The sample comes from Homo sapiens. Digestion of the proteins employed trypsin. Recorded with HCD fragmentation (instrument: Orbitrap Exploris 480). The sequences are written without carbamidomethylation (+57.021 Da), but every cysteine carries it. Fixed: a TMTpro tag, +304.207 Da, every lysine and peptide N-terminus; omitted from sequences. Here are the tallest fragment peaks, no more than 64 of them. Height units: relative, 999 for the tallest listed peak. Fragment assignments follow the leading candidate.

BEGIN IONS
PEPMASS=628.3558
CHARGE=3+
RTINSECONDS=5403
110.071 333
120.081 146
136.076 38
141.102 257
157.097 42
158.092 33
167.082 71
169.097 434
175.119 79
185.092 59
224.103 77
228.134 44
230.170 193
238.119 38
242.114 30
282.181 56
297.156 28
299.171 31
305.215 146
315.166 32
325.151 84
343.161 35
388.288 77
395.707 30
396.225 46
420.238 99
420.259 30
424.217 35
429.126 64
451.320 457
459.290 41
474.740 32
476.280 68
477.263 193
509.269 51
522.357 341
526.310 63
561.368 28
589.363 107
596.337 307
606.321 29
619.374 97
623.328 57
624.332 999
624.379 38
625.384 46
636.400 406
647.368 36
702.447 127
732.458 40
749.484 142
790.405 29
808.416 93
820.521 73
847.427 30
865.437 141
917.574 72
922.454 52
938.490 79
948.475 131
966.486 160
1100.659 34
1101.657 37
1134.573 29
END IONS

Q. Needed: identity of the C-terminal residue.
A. Lysine (K)

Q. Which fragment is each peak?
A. y1 = 451.320, y2 = 522.357, y3 = 636.400, y4 = 749.484, y5 = 820.521, y6 = 917.574, y6^2 = 459.290, b1 = 420.238, b2 = 477.263, b3 = 624.332, b5 = 808.416, b6 = 865.437, b7 = 966.486, b9 = 1134.573, y3-NH3 = 619.374, y4-NH3 = 732.458, b3-H2O = 606.321, b5-H2O = 790.405, b6-H2O = 847.427, b7-H2O = 948.475, a3 = 596.337, a7 = 938.490, int PA-CO = 141.102, int PS-CO = 157.097, int PS-H2O = 167.082, int PA = 169.097, int PS = 185.092, int PSG-H2O = 224.103, int LN = 228.134, int PSG = 242.114, int PAL = 282.181, int ALN = 299.171, int PSGT = 343.161, int PALN = 396.225, immonium F = 120.081, whole tag = 305.215

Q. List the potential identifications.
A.
* DGFPSGTPALNAK 0.99

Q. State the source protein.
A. Serine/threonine-protein kinase PAK 2 (PAK2, Q13177), residues 148 to 160.

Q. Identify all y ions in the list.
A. y1, y2, y3, y4, y5 and y6.

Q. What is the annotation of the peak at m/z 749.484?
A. It is y4 at m/z 749.484: the last 4 residues (LNAK), charge 1+.